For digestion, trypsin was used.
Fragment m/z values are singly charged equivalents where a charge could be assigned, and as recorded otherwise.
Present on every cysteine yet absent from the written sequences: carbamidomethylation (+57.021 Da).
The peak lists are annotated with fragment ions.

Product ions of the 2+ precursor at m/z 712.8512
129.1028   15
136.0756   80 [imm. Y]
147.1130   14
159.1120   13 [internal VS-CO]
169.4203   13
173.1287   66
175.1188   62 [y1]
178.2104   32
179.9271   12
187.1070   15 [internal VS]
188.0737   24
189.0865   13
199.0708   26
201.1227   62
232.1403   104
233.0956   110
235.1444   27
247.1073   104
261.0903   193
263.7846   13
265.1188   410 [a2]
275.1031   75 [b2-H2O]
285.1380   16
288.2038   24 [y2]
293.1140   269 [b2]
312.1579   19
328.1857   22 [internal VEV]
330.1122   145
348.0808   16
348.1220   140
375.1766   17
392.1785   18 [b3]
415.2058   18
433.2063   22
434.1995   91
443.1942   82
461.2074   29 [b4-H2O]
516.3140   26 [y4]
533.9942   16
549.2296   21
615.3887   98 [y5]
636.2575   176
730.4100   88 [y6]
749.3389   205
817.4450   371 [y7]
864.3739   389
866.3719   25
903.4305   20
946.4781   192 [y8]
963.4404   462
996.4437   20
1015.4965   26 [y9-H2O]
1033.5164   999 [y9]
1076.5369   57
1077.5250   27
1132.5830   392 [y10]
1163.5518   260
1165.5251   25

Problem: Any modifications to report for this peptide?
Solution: None to report.

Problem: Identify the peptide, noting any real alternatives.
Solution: EYVSESDVEVLR (confidence 0.99)

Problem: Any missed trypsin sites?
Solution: No missed cleavages.

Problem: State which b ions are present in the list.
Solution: b2 and b3.

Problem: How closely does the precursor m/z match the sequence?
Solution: theoretical_mz=712.8488; error=+3.3 ppm.

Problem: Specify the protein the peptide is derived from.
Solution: Trimethylguanosine synthase (LOC113497567, A0A7E5VXW6, Trichoplusia ni), residues 57 to 68.